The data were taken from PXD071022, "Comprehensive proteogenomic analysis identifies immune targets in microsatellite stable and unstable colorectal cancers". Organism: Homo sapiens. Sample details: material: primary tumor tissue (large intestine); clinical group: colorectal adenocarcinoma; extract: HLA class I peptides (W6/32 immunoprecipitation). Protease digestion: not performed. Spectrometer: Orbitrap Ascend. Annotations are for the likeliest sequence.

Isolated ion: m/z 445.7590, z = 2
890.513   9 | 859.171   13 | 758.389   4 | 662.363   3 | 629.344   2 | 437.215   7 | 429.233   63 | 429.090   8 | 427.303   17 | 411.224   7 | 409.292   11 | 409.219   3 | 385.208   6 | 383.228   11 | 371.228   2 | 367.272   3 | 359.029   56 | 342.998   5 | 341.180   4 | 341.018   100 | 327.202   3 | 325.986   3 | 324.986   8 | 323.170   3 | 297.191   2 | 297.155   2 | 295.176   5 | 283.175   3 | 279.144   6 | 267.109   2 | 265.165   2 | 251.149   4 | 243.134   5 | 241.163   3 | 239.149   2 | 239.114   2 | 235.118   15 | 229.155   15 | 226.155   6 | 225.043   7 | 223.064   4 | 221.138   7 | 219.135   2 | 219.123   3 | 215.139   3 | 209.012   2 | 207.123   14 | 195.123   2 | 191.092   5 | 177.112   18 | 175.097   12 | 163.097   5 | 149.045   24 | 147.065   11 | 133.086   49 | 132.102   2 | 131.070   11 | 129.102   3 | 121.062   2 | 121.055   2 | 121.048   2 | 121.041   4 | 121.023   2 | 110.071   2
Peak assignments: 110.071 imm. H, 132.102 y(1), 229.155 y(2), 239.114 a(2), 267.109 b(2), 323.170 b(6)-NH3 2+, 409.219 a(4), 437.215 b(4), 662.363 b(6), 890.513 parent
Top hit: HEGLPKPL - uncertain, 45%
Observed mass: 889.503 Da